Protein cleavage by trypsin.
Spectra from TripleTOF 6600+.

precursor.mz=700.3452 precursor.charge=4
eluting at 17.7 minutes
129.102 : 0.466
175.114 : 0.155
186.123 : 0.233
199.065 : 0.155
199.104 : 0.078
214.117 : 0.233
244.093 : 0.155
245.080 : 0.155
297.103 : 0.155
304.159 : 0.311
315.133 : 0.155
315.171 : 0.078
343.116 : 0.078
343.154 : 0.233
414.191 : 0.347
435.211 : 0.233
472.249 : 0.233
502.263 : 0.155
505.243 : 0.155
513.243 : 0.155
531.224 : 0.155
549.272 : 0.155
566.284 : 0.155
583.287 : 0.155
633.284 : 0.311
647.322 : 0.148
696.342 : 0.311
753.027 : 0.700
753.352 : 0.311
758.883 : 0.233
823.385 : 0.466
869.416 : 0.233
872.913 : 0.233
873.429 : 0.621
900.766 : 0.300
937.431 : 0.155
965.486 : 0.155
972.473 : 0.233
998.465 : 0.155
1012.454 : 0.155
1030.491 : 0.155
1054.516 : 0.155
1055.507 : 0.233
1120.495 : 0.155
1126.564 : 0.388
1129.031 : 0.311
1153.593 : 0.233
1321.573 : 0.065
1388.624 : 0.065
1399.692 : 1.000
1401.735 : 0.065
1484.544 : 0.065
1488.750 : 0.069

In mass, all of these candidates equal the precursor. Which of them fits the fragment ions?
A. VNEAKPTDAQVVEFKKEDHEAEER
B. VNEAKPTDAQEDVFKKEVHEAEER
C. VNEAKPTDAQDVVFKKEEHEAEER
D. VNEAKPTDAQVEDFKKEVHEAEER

Choice D, VNEAKPTDAQVEDFKKEVHEAEER.

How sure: 0.99
Fragment assignments: 186.123 = a2, 214.117 = b2, 244.093 = internal NE, 304.159 = y2, 315.133 = internal NEA, 315.171 = a3, 343.154 = b3, 414.191 = b4, 435.211 = y7++, 549.272 = y13+++, 633.284 = y5, 753.027 = y19+++, 758.883 = y12++, 823.385 = y13++, 869.416 = y7, 872.913 = y14++, 965.486 = b17++, 972.473 = y16++, 998.465 = y8, 1054.516 = b10, 1126.564 = y9, 1129.031 = y19++, 1153.593 = b11, 1399.692 = prec++, 1401.735 = y11